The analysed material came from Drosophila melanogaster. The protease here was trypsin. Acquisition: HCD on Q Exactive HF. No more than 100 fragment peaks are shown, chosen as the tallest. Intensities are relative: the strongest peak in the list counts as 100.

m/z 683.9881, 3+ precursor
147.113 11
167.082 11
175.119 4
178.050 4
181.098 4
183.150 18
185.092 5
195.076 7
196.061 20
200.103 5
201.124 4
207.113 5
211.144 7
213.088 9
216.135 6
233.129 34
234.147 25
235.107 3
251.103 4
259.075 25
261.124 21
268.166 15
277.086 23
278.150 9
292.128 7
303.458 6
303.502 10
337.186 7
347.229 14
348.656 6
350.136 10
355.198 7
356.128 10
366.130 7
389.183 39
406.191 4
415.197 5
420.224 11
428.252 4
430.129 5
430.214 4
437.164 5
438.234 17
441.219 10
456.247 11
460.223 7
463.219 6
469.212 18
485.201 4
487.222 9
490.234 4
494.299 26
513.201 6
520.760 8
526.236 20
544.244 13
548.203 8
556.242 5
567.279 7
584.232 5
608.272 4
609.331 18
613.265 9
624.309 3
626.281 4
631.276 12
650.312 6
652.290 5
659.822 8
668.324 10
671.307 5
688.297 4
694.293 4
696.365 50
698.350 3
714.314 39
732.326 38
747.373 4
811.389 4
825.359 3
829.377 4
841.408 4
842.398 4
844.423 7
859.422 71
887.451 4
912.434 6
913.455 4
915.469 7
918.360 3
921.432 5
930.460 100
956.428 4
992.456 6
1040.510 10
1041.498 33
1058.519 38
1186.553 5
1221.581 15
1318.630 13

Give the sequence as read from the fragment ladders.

With a charge of 3+, the precursor at m/z 683.9881 amounts to 2048.942 Da as a neutral molecule.

Start at 19.018 (water plus a proton) and follow the y series from the C-terminus:
y1 147.113: +128.095 = K
y2 234.147: +87.034 = S
y3 347.229: +113.082 = L/I
y4 494.299: +147.070 = F
y5 609.331: +115.032 = D
y6 696.365: +87.034 = S
y7 859.422: +163.057 = Y
y8 930.460: +71.038 = A
y9 1058.519: +128.059 = Q
y10 1221.581: +163.062 = Y
y11 1318.630: +97.049 = P
Delta (MH+ - last y): 731.32 = a gap, not read here

The b-ion series, read from the N-terminus, with a start of 1.007 (one proton):
b2 277.086: +276.079 = a gap, perhaps E + M(+15.99)
b4 487.222: +210.136 = a gap, perhaps L/I + P
b5 544.244: +57.022 = G
b6 631.276: +87.032 = S
b7 732.326: +101.050 = T
b8 829.377: +97.051 = P
b9 992.456: +163.079 = Y

Partial sequence: [276.079 Da][210.136 Da]GSTPYQAYSDFLSK. L stands for leucine or isoleucine, which have the same mass.

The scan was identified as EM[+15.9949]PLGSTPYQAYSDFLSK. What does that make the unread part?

276.079 Da is EM[+15.9949], whose residues add up to 276.078.
210.136 Da is PL, whose residues add up to 210.137.
Its calculated mass is 2048.940 Da, and the precursor gives 2048.942.

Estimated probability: 99%
Peak labels:
147.113 y_1
183.150 int PL-CO
200.103 int QA
201.124 int LS
207.113 int AY-CO
211.144 int PL
213.088 b_2-CH4SO
216.135 y_2-H2O
233.129 int PY-CO
234.147 y_2
235.107 int AY
251.103 int YS
259.075 b_2-H2O
261.124 int PY
268.166 int PLG
277.086 b_2
292.128 int YQ
347.229 y_3
350.136 int SDF
355.198 int PLGS
356.128 b_3-H2O
366.130 int YSD
389.183 int PYQ
430.214 y_7²⁺
456.247 int PLGST
460.223 int PYQA
463.219 int SDFL
469.212 b_4-H2O
487.222 b_4
490.234 int TPYQ
494.299 y_4
513.201 int YSDF
520.760 y_9-H2O²⁺
526.236 b_5-H2O
544.244 b_5
567.279 b_6-CH4SO
609.331 y_5
613.265 b_6-H2O
631.276 b_6
659.822 y_11²⁺
668.324 b_7-CH4SO
696.365 y_6
714.314 b_7-H2O
732.326 b_7
829.377 b_8
841.408 y_7-H2O
842.398 y_7-NH3
859.422 y_7
887.451 y_16²⁺
930.460 y_8
992.456 b_9
1040.510 y_9-H2O
1041.498 y_9-NH3
1058.519 y_9
1221.581 y_10
1318.630 y_11